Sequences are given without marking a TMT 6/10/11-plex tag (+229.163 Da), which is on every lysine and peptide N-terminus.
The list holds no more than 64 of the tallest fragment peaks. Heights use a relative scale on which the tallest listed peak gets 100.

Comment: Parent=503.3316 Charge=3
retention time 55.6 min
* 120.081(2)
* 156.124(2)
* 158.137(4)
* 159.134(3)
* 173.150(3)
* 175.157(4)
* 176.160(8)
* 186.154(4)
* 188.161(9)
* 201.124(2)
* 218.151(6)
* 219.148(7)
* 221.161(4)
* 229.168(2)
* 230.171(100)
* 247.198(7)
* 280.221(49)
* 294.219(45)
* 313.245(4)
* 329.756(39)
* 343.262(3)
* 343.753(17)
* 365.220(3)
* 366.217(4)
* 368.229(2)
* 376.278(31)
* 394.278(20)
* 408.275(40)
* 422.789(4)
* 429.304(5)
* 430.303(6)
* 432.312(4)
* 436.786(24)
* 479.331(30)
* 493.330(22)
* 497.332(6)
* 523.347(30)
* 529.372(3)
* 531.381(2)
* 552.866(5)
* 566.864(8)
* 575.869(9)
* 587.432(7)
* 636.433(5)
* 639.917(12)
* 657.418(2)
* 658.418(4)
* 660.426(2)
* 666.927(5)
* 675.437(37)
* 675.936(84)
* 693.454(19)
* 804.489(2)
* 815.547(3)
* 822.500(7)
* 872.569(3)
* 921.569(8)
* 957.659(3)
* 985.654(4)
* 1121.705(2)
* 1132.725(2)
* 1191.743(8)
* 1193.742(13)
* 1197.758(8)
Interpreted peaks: y1 +K at 376.278 | y2 +F at 523.347 | y3 +L at 636.433 | y4 +G at 693.454 | y5 +E at 822.500 | y6 +V at 921.569 | b1 +K at 587.432 | b1^2+ at 294.219 | b2^2+ +V at 343.753 | b3 +E at 815.547 | b3^2+ at 408.275 | b4 +G at 872.569 | b4^2+ at 436.786 | b5 +L at 985.654 | b5^2+ at 493.330 | b6 +F at 1132.725 | b6^2+ at 566.864 | y5-H2O at 804.489 | a5 at 957.659 | p-H2O^3+ at 497.332 | imm F at 120.081 | intact tag at 230.171
Peptide call: KVEGLFK - very high
Elemental formula: C63[13C]12H125N12[15N]3O16
Theoretical neutral mass: 1506.9742 Da
Error: -0.8 ppm
Matched intensity: 47%
Bond coverage: 6 of 6
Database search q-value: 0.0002
Protein: Neuropeptide-like 2 (Nplp2, Q9VU58)
Protein positions: 55-61
Residues whose order the peaks leave open: none

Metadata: In terms of species, the sample is from Drosophila melanogaster. Conditions of this sample: run type: fraction series; strain: w1118; material: thorax (skeletal muscle), male; mixed conditions: age 1 week and 8 weeks; fraction: 11. Protein cleavage by trypsin. Which instrument and fragmentation? Orbitrap Fusion and HCD.